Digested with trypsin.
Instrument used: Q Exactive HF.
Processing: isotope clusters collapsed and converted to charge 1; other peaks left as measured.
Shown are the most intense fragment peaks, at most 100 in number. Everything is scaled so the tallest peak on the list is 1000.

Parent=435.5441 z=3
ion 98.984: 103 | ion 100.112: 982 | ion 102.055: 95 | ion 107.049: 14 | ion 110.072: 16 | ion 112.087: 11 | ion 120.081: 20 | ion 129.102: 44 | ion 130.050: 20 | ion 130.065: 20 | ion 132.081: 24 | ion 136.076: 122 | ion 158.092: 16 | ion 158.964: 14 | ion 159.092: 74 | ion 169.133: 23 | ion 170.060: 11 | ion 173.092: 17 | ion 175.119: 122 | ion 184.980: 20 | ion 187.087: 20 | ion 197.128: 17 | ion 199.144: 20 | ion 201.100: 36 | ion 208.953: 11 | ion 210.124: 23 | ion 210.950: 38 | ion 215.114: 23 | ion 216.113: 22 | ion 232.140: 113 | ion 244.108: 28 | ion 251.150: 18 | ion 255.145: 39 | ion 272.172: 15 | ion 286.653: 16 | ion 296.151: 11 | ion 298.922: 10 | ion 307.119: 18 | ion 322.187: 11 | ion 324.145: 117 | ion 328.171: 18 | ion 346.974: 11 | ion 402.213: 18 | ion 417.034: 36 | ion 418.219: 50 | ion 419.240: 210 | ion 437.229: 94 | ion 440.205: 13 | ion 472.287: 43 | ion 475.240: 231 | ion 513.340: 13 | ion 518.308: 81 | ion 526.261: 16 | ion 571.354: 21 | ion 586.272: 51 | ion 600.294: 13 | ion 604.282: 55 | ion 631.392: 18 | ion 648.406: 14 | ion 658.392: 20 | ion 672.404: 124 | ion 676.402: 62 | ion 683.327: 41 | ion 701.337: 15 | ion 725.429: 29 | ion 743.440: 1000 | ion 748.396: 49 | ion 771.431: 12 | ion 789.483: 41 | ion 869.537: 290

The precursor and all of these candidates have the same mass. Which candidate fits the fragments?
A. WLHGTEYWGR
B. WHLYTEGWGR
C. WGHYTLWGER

Candidate B, WHLYTEGWGR. Ion matches (b and y): 4 for A, 9 for B and 2 for C.

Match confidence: 99%
Peak identities: y1 +R (175.119) | y2 +G (232.140) | y3 +W (418.219) | y4 +G (475.240) | y5 +E (604.282) | b2 +WH (324.145) | b3 +L (437.229) | b4 +Y (600.294) | b5 +T (701.337) | y1-NH3 (158.092) | y2-NH3 (215.114) | y3-NH3^2+ (201.100) | y5-H2O (586.272) | b5-H2O (683.327) | a2 (296.151) | immonium E (102.055) | immonium H (110.072) | immonium R-NH3 (112.087) | immonium Y (136.076) | immonium W (159.092)